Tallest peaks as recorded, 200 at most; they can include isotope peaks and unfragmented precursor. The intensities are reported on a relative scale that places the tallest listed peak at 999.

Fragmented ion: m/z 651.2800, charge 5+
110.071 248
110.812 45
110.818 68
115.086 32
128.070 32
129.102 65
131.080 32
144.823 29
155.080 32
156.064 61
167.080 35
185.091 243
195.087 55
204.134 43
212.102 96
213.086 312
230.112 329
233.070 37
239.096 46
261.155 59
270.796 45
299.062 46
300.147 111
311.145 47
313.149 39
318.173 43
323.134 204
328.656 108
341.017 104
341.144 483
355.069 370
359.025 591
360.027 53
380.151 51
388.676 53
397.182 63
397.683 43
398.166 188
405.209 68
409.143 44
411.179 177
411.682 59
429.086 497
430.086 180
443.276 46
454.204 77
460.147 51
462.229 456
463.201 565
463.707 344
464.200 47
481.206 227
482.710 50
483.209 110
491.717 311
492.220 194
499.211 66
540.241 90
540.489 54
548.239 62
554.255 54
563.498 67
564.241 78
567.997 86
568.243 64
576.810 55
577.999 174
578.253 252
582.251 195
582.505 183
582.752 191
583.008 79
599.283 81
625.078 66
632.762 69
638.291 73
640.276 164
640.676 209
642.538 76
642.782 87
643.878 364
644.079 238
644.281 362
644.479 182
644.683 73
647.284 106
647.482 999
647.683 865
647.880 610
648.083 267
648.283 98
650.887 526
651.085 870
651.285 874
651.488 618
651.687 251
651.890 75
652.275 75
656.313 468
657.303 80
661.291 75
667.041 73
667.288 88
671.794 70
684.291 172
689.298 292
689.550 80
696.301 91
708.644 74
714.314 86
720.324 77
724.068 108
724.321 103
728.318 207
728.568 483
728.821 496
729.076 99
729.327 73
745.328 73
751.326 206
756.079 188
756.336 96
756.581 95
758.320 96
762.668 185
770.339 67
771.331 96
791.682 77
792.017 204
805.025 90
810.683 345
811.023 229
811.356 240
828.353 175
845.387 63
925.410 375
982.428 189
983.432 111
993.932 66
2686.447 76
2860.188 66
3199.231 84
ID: (ac)-DGQGTAGGHGSGGGQRPGGGHGSGGGQGPGDGHGSGGGK, 90%
Mass error: -5.7 ppm
Intensity explained: 35%
Bonds covered: 16 of 38
Source protein: Insulin receptor substrate 4 (IRS4, O14654)
Organism: Homo sapiens
Precursor neutral mass: 3251.364 Da
Assignments: 647.683 is precursor-H2O⁵⁺ | 647.880 is precursor-NH3⁵⁺ | 463.201 is y11²⁺ | 656.313 is y8 | 462.229 is y6 | 925.410 is y11 | 810.683 is y30³⁺ | 463.707 is y11²⁺ isotope | 230.112 is internal GTA | 491.717 is y12²⁺ | 648.083 is precursor-NH3⁵⁺ isotope | 110.071 is imm(H) | 811.356 is y30³⁺ 2nd isotope | 811.023 is y30³⁺ isotope | 751.326 is b17-H2O²⁺ | 792.017 is y29³⁺ isotope | 582.251 is y7-NH3 | 492.220 is y12²⁺ isotope | 982.428 is y12 | 762.668 is y28³⁺ | 828.353 is y10 | 983.432 is y12 isotope | 300.147 is y7²⁺ | 483.209 is y12-NH3²⁺ | 328.656 is y8²⁺ | 648.283 is precursor-NH3⁵⁺ 2nd isotope | 212.102 is internal PGG | 771.331 is y9 | 599.283 is y7 | 564.241 is b20³⁺ | 791.682 is y29³⁺ | 454.204 is y11-H2O²⁺ | 638.291 is y8-H2O | 632.762 is y16-NH3²⁺ | 405.209 is y5 | 993.932 is y24²⁺ | 129.102 is y1-H2O | 261.155 is y3 | 482.710 is y12-H2O²⁺ | 318.173 is y4 | 204.134 is y2 | 131.080 is y3²⁺

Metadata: The analysed material came from Homo sapiens. Digestion protease: trypsin. The method of fragmentation was HCD.